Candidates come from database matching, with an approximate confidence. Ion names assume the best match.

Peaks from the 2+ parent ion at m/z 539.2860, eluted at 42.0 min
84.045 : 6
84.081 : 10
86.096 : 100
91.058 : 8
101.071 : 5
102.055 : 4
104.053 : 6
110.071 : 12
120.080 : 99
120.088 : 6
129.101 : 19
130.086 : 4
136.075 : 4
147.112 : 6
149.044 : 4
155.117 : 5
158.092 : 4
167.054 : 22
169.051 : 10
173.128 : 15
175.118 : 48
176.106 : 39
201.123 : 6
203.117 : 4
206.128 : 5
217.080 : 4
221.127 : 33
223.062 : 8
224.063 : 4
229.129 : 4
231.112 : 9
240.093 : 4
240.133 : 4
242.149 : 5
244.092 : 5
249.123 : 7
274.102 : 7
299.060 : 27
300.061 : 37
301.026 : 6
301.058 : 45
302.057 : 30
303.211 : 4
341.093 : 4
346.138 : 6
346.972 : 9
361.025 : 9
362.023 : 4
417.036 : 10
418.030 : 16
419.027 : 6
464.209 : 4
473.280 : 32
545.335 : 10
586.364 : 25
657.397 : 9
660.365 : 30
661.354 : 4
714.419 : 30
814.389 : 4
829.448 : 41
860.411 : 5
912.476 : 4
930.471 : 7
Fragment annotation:
y1 +R	175.118
y5	473.280
y6 +L	586.364
y7 +A	657.397
y8 +G	714.419
y9 +D	829.448
b2 +FT	249.123
y1-NH3	158.092
y2-NH3	229.129
y10-H2O	912.476
b2-H2O	231.112
b3-H2O	346.138
a2	221.127
int TD	217.080
int GAL	242.149
int DGA	244.092
int TDG	274.102
imm. L/I	86.096
imm. F	120.080
Putative peptide: FTDGALGAVAR
Reliability: confident, 99%
Modifications: none
Molecular formula: C47H76N14O15
Matched intensity: 49%
Bond coverage: 6 of 10
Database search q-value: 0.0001
Source protein: ATP-dependent Clp protease ATP-binding subunit ClpX (clpX, A0A0K2G6R0)
Position in protein: 346-356
Protein's organism: Nitrospira moscoviensis
Measured neutral mass: 1076.557 Da
Residues whose order the peaks leave open: F1-T2, G7-A10

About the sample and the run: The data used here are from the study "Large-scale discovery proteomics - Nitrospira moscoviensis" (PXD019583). The material is from Nitrospira moscoviensis. Experimental condition: run type: fraction series; strain: M-1; genome: NZ_CP011801.1; material: cells; medium: NOB mineral salts medium with nitrite; setting: membrane bioreactor, steady state; extract: soluble protein fraction, high pH reversed-phase fractionated; fraction: high pH fraction 4. Digestion protease: trypsin. Data acquired on Q Exactive.